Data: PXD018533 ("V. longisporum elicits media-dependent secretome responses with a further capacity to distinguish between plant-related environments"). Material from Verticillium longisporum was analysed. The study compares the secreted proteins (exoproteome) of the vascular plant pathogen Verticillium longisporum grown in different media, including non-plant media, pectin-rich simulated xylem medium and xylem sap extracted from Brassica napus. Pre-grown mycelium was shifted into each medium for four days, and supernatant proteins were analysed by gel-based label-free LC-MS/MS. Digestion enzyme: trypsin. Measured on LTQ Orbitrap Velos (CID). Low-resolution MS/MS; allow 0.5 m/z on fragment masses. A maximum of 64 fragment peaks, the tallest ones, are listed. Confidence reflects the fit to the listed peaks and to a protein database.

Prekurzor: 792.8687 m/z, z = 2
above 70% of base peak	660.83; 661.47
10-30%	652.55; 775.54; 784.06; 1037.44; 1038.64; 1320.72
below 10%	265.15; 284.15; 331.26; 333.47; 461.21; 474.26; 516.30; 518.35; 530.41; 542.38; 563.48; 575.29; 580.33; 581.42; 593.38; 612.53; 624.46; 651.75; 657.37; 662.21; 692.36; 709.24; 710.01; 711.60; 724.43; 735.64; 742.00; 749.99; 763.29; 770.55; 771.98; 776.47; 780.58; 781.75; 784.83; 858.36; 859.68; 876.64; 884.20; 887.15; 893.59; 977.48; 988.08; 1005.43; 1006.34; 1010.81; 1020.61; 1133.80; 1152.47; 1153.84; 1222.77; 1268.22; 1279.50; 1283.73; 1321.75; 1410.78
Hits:
1) YTPADGSLAEQYNR: very high
Matched intensity: 43%
Backbone bonds with an ion: 8 of 13
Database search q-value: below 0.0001
Measured neutral mass: 1583.723 Da
Ions assigned: 580.33 = y4, 709.24 = y5, 780.58 = y6, 893.59 = y7, 1037.44 = y9, 1320.72 = y12, 660.83 = y12++, 711.60 = y13++, 265.15 = b2, 1005.43 = b10, 1410.78 = b13, 763.29 = y6-NH3, 530.41 = b5-H2O, 858.36 = b9-H2O, 1279.50 = b12-NH3, 784.06 = precursor-H2O++, 781.75 = y6 isotope, 1006.34 = b10 isotope, 1321.75 = y12 isotope